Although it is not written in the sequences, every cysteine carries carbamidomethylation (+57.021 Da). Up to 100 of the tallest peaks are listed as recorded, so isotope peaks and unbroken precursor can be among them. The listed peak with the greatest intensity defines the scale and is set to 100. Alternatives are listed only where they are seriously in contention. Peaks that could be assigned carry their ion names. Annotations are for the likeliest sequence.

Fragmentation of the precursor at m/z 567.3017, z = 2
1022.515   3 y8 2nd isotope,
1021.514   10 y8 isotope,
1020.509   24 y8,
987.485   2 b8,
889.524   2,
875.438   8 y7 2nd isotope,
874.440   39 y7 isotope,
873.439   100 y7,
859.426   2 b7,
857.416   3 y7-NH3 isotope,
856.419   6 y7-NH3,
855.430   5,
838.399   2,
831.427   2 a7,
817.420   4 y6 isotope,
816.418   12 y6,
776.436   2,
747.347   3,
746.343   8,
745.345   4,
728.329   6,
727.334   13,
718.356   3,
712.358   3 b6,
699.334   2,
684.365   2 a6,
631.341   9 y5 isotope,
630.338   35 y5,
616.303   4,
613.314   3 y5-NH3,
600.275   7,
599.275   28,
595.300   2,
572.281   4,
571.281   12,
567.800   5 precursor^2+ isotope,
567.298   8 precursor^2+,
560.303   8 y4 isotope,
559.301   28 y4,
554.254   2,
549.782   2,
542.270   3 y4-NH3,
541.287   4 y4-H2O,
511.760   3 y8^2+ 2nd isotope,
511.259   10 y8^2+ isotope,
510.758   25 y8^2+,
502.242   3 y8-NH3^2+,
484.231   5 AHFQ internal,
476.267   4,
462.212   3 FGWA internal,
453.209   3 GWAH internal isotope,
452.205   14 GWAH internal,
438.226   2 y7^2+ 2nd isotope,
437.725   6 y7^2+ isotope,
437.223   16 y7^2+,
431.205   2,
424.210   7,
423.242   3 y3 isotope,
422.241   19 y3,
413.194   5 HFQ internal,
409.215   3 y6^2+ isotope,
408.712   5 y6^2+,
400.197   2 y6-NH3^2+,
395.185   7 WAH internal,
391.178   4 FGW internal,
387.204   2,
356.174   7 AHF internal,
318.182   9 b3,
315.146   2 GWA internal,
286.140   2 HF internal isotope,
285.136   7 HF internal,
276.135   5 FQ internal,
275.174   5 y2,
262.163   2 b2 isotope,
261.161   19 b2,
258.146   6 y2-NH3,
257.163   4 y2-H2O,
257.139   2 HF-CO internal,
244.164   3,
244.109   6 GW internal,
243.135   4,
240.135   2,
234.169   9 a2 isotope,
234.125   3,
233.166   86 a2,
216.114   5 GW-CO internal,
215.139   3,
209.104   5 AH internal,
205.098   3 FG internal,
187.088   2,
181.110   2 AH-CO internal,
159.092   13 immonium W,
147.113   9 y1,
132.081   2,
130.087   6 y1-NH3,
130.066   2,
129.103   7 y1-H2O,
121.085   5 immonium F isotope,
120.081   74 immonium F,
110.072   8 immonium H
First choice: LFGWAHFQK, near certain
Mods: none | Formula: C57H76N14O11 | Calculated mass: 1132.5818 Da | Mass error: +6.2 ppm | Intensity explained: 84% | Neutral mass: 1132.589 Da

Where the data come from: This one is from Homo sapiens. How were the ions fragmented? By HCD.